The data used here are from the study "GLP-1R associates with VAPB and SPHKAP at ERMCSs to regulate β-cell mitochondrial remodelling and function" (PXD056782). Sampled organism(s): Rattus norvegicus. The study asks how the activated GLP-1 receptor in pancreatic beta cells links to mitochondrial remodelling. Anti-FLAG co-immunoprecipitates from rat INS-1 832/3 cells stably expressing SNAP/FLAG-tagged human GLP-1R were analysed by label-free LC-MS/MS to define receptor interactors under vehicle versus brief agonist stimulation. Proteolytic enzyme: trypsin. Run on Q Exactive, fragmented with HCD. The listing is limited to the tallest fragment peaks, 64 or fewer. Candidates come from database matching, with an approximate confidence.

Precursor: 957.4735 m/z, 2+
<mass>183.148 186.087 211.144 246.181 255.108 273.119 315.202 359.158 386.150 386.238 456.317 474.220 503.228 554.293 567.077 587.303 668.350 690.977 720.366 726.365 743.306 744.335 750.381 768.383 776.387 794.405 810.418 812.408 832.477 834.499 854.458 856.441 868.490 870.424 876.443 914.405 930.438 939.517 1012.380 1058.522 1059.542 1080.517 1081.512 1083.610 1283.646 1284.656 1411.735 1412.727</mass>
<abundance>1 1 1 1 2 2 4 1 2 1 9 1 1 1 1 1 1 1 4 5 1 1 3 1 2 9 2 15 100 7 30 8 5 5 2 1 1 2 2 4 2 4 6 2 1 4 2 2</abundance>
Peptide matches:
1. NASMVQSQEAPKQEAPAK 90%
Modified residues: none; Elemental formula: C79H132N24O29S; Precursor error: +0.6 ppm; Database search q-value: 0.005; From protein: Ribosome-binding protein 1 (Rrbp1, F1M853); Species: Rattus norvegicus
Peak identities:
186.087 → b2
255.108 → b3-H2O
273.119 → b3
315.202 → y3
386.150 → b4-H2O
386.238 → y4
503.228 → b5
812.408 → y15-H2O++
868.490 → y8
939.517 → y9
1283.646 → y12
1411.735 → y13
1412.727 → y13 13C